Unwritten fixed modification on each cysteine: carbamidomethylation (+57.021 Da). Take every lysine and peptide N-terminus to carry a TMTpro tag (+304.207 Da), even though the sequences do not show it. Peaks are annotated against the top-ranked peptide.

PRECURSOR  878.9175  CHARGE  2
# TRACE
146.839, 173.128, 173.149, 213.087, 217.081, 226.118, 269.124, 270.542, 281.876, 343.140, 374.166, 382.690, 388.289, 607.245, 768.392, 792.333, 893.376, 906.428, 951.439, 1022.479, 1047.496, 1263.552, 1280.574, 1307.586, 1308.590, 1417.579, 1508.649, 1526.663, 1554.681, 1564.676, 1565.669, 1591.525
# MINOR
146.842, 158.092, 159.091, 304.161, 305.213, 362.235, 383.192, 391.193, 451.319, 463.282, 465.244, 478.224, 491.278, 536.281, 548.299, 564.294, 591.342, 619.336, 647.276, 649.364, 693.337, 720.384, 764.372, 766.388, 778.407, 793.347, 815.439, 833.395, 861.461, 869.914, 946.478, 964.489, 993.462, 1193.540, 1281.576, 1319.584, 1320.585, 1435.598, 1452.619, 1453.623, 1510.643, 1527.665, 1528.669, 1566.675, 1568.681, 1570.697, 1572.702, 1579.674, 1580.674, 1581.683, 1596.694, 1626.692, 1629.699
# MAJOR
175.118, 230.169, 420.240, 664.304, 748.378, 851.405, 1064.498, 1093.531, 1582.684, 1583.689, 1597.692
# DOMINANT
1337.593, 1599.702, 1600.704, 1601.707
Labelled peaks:
y1 +R 175.118
y2 +E 304.161
y3 +S 391.193
y4 +S 478.224
y5 +W 664.304
y6 +E 793.347
y7 +L 906.428
y8 +S 993.462
y9 +A 1064.498
y10 +E 1193.540
y11 +S 1280.574
y12 +G 1337.593
b1 +D 420.240
b3 +GS 564.294
b4 +E 693.337
b5 +A 764.372
b6 +S 851.405
b7 +L 964.489
b8 +E 1093.531
y1-NH3 158.092
y3-NH3 374.166
y5-NH3 647.276
y11-NH3 1263.552
y12-H2O 1319.584
b6-H2O 833.395
b7-H2O 946.478
precursor-H2O 2+ 869.914
immonium W 159.091
tag ion 305.213
y11 13C 1281.576
y12-H2O 13C 1320.585
Best match: DGSEASLEWSSER - confident
PTMs: only the fixed ones | Monoisotopic mass: 1755.8236 Da | Error: -1.8 ppm | Explained intensity: 38% | Bond coverage: 12 of 12 | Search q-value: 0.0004 | From protein: Laminin subunit gamma-1 (LAMC1, P11047) | Residues: 532-544 | Residues whose order the peaks leave open: none

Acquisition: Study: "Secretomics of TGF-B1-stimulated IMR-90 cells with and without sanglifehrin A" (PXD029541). Species: Homo sapiens. Experimental condition: strain: IMR-90; material: lung fibroblast culture supernatant (secretome); method: TMT multiplexed, Orbitrap Fusion Lumos; extract: tryptic peptides. The digesting enzyme was trypsin.